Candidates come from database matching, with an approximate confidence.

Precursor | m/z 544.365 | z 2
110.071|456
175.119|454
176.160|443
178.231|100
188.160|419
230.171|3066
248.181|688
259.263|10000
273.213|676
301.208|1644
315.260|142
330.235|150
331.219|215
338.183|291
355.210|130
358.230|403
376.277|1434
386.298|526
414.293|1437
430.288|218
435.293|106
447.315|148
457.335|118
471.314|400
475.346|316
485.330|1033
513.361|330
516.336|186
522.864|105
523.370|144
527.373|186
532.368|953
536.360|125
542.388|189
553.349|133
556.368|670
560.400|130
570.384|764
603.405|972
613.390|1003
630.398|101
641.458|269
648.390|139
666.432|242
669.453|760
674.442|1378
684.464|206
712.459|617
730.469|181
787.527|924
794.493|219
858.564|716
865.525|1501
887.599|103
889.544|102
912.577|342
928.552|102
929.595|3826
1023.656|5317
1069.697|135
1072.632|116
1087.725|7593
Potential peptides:
1. [+229.1629]-AIAAGVK[+229.1629] (confidence 50%)
2. [+229.1629]-ALAAGVK[+229.1629] (confidence 50%)
I/L variants: identical fragment masses.
Measured neutral mass: 1086.715 Da
Identified fragments for the first candidate:
- precursor, 1087.73
- tag ion, 230.17
- b1, 301.21
- b2, 414.29
- y1, 376.28
- y5, 674.44
- b3, 485.33
- b5, 613.39
- y4, 603.41
- y3, 532.37
- y6, 787.53
- a1, 273.21
- b4, 556.37
- b6, 712.46
- a2, 386.30
- y2, 475.35
- a6, 684.46
- a3, 457.34

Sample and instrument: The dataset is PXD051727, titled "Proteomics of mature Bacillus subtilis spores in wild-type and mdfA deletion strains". Sample species: Bacillus subtilis PY79. Experimental condition: strain: PY79; material: mature spores; extract: high pH reversed-phase peptide fraction; fraction: 6. Digestion of the proteins employed trypsin. Measurements were performed with Orbitrap Fusion as the instrument.